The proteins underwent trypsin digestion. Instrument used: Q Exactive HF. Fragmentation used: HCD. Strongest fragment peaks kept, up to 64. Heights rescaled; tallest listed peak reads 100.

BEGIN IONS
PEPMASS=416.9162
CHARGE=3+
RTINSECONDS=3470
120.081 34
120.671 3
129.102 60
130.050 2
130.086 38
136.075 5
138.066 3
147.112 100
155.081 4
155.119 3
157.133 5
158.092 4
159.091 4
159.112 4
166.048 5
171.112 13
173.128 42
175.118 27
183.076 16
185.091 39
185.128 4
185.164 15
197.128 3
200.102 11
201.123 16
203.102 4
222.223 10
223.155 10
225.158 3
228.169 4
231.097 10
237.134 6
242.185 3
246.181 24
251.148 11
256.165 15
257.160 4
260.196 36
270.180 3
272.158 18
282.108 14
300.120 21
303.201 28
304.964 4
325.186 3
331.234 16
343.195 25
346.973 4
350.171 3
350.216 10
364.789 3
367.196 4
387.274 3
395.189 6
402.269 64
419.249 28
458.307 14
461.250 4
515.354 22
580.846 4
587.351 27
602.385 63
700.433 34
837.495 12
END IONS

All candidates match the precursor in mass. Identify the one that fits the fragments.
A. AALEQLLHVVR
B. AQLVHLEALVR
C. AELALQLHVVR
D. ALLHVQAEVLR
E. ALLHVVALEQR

B, AQLVHLEALVR.

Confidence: high
Identified fragments: 158.09 = y1-NH3; 175.12 = y1; 183.08 = b2-NH3; 200.10 = b2; 257.16 = y2-NH3; 387.27 = y3; 419.25 = y7²⁺; 458.31 = y4; 580.85 = y10-NH3²⁺; 587.35 = y5; 700.43 = y6; 837.50 = y7